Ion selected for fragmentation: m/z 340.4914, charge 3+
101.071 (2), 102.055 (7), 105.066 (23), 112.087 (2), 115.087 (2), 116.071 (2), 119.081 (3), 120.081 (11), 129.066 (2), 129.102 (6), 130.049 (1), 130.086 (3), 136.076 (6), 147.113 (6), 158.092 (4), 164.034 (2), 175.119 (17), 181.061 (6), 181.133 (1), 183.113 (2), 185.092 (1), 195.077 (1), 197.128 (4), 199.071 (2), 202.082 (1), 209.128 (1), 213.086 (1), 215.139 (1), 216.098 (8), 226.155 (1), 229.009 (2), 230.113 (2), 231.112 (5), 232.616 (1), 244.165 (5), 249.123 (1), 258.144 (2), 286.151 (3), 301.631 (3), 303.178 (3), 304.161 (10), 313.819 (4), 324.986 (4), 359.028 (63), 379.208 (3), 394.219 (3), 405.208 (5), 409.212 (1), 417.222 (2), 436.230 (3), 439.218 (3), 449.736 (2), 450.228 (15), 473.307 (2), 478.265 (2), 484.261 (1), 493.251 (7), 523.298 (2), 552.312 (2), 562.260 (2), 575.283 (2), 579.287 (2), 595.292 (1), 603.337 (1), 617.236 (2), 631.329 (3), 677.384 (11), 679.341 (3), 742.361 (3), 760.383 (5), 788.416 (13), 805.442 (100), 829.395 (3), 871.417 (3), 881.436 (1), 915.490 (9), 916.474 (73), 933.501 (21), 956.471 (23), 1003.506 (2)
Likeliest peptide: [Acetyl]-C[Carbamidomethyl]REEVER
Reliability: 30%
Lower-ranked matches: none in contention
Precursor neutral mass: 1018.452 Da
Assignments: 102.055 is immonium E, 112.087 is immonium R-NH3, 158.092 is y1-NH3, 175.119 is y1, 286.151 is y2-H2O, 304.161 is y2, 409.212 is y6^2+, 617.236 is b4

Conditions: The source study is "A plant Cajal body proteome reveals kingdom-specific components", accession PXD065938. Origin (species): Nicotiana benthamiana. Sample details: material: leaf nuclear fractions and isolated Cajal bodies; extract: fluorescence-activated sorted nuclei and particles, crosslink reversed; method: label-free, Orbitrap Exploris 480, top20 HCD; pooled peak list. For digestion, trypsin was used. Where isotope peaks gave a fragment's charge, it was converted to its singly charged m/z.